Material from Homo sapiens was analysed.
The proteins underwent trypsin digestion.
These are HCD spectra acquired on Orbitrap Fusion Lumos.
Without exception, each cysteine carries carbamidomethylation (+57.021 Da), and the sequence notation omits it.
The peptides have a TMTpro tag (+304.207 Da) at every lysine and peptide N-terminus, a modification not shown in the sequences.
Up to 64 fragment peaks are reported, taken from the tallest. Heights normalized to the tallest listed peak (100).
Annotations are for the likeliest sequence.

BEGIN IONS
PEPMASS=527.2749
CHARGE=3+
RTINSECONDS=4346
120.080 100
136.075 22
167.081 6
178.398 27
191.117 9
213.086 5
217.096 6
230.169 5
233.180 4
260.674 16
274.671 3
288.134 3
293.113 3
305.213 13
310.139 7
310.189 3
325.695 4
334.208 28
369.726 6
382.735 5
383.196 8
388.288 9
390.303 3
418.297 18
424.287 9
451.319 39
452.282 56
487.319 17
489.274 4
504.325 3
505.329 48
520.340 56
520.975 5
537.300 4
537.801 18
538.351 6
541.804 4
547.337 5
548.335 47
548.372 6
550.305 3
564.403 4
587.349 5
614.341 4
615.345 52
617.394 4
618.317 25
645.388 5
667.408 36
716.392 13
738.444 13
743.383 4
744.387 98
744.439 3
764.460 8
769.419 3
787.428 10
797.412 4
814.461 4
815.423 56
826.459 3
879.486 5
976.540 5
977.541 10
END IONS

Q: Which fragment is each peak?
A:
y1 +K: 451.32
y2 +S[+79.9663]: 618.32
y3 2+ +F: 383.20
b1 +F: 452.28
b2 +Y: 615.35
b3 +E: 744.39
b4 +A: 815.42
y2-H3PO4: 520.34
y2-H3PO4 2+: 260.67
y3-H3PO4: 667.41
y3-H3PO4 2+: 334.21
y4-H3PO4: 738.44
y4-H3PO4 2+: 369.73
b4-H2O: 797.41
a1: 424.29
a2: 587.35
a3: 716.39
a4: 787.43
internal YE: 293.11
immonium F: 120.08
immonium Y: 136.08
tag ion: 305.21

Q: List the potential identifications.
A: FYEAFS[+79.9663]K (99%)

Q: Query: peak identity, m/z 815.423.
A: The ion b4 accounts for m/z 815.423: the first 4 residues (FYEA), charge 1+.

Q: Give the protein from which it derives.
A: Heat shock protein HSP 90-beta (HSP90AB1, P08238), residues 429 to 435.